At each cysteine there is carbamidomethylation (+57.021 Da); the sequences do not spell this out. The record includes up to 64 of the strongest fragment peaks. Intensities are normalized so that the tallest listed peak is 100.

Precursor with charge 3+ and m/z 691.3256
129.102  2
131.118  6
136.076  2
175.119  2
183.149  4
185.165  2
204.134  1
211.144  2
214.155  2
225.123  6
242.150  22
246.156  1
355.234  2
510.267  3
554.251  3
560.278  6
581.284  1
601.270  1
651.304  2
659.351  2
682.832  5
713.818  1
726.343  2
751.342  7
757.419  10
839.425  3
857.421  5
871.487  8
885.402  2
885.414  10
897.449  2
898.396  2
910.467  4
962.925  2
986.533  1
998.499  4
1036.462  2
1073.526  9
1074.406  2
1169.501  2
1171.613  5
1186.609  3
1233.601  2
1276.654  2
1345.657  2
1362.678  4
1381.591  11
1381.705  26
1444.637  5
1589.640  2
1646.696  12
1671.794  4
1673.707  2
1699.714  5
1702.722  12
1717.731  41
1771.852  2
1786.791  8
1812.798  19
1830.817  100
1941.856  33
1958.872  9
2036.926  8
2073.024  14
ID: LQIASDENYKDPTNLQGK, carrying a calcium ion in place of two protons (+37.947 Da) at an undetermined site - low, 40%; else something unlisted - low, 60%
Observed mass: 2070.955 Da
Peak labels: 1830.817 -> y16+, 1717.731 -> y15+, 1941.856 -> y17-NH3+, 242.150 -> b2+, 1812.798 -> y16-H2O+, 1646.696 -> y14+, 757.419 -> y7+, 1958.872 -> y17+, 225.123 -> b2-NH3+, 1444.637 -> y12+, 1699.714 -> y15-H2O+, 355.234 -> b3+, 129.102 -> y1-H2O+, 136.076 -> Y immonium, 214.155 -> a2+, 204.134 -> y2+, 713.818 -> y12-H2O++

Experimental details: Sampled organism(s): Homo sapiens. Recorded for this sample: strain: Jurkat T cells with Raji B cells; material: cell lysate; extract: Strep-Tactin affinity purification of PD-1 complexes. Protease used: trypsin. What were the spectra measured on? Orbitrap Fusion Lumos. Note that fragments of known charge are reported as if singly charged.